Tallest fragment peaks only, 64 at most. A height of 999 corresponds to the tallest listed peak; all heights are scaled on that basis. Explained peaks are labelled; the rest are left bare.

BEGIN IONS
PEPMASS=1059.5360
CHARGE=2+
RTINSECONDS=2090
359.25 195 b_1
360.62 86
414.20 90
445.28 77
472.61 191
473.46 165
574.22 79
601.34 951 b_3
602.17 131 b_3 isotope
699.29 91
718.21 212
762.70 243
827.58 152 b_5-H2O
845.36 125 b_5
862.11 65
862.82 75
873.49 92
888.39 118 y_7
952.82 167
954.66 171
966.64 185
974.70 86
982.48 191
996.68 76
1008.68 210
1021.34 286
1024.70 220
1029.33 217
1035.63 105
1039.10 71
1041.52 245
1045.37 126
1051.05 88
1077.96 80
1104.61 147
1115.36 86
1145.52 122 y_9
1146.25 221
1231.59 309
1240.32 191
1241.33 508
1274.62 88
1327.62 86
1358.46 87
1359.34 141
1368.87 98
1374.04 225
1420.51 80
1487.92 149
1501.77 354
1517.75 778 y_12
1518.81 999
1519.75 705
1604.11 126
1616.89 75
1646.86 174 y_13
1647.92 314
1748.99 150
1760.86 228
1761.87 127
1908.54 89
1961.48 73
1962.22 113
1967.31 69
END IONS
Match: [+229.1629]-ELEPFQQEQQENTIR
Assignment confidence: 99%
Also possible: none
Bonds covered: 6 of 14
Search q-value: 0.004
Protein: Herpes virus entry mediator (Tnfrsf14, Q71F55)
Organism: Mus musculus
Precursor neutral mass: 2117.057 Da
Order taken from the database: P4-F5, Q7-E8, Q9-R15

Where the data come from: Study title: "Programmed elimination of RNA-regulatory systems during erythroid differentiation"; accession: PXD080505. The study's record names Homo sapiens and Mus musculus. The sample: material: sorted blood reticulocytes; method: TMT multiplexed, SPS-MS3 with FAIMS; fraction: BPRP fraction 05. The proteins underwent trypsin digestion. Peptide fragmentation: CID. Expect fragment mass errors of up to 0.5 m/z.